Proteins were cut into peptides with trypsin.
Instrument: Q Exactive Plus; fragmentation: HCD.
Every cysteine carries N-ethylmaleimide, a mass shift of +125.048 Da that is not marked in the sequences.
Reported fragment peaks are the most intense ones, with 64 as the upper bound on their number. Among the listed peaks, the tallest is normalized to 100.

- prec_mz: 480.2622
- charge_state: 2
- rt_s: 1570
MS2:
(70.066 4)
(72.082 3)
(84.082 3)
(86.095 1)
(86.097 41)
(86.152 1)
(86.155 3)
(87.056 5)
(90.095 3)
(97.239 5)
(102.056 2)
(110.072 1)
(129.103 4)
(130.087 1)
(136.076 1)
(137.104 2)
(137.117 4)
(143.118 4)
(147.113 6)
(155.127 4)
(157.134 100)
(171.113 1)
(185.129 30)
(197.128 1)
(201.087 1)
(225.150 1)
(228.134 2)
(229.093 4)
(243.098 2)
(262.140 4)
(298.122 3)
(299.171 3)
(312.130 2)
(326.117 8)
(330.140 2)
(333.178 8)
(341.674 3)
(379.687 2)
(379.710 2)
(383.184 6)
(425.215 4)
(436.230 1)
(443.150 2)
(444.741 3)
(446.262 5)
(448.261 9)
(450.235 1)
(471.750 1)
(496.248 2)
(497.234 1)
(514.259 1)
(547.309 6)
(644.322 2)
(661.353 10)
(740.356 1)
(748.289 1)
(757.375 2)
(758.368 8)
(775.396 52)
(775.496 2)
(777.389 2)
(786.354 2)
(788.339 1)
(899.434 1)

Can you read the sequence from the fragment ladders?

At charge 2+, a precursor m/z of 480.2622 gives a neutral mass of 958.510 Da.

Series: y; read from: C-terminus; start: water plus a proton (19.018):
y1 147.113: +128.095 = K
y2 262.140: +115.027 = D
y3 333.178: +71.038 = A
y4 446.262: +113.084 = L/I
y5 547.309: +101.047 = T
y6 661.353: +114.044 = N
y7 775.396: +114.043 = N
Delta mass, final y ion to intact peptide (MH+): 184.12 = a gap (could be A + L/I, in either order)

Here is the b series, read from the N-terminus and starting from a proton (1.007):
b2 185.129: +184.122 = a gap (could be A + L/I, in either order)
b3 299.171: +114.042 = N
b5 514.259: +215.088 = a gap (could be N + T, or Q + S, in either order)

Result: {184.122}NNTLADK, incomplete where a mass is shown. L is written for L/I.

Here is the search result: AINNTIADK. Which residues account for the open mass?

184.122 Da is AI, whose residues add up to 184.121.
Peptide mass: 958.508 Da (calculated).

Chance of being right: 0.99
Fragment ions:
157.134	a2
775.396	y7
86.097	imm(L/I)
185.129	b2
661.353	y6
333.178	y3
758.368	y7-NH3
147.113	y1
547.309	y5
446.262	y4
87.056	imm(N)
262.140	y2
129.103	y1-H2O
229.093	int. NN
84.082	imm(K-NH3)
444.741	y8++
299.171	b3
330.140	int. NNT
228.134	int. IN
496.248	b5-H2O
644.322	y6-NH3
379.687	y7-NH3++
312.130	int. NNT-H2O
514.259	b5
436.230	y8-NH3++
130.087	y1-NH3
497.234	b5-NH3
471.750	p-NH3++